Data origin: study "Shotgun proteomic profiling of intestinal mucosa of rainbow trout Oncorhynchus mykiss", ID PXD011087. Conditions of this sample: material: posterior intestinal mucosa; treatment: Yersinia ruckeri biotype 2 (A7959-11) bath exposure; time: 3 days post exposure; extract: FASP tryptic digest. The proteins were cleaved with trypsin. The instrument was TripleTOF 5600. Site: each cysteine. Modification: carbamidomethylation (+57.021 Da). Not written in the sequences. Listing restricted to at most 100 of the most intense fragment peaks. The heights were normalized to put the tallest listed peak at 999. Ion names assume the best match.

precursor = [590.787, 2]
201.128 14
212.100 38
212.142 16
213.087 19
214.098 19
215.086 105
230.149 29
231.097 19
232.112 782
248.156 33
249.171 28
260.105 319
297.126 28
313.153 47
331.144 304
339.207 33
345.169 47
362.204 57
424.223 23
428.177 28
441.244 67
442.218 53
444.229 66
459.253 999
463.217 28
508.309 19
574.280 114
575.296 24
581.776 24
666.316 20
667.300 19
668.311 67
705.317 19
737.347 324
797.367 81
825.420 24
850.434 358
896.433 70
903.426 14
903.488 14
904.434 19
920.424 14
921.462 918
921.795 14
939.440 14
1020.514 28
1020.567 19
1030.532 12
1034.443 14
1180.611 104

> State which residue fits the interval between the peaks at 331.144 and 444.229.
The separation is 113.085, consistent with leucine or isoleucine (L/I) at residue mass 113.084.

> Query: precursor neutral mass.
Computed: 1179.559 Da. Method: (m/z − 1.00728) × 2.

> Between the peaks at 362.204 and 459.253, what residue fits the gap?
A residue mass of 97.053, that of proline (P), matches the observed gap of 97.049.

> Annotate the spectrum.
int PN (212.100), int DP (213.087), y2-18 (230.149), a2 (232.112), y2 (248.156), b2 (260.105), b3 (331.144), y3 (362.204), int DPNT (428.177), y4-18 (441.244), b4 (444.229), y4 (459.253), int ALYD (463.217), y5 (574.280), p-18(2+) (581.776), y6 (737.347), y7 (850.434), y8-17 (904.434), y8 (921.462), b9 (1034.443)

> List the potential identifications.
1. CVALYDPNTK: very strong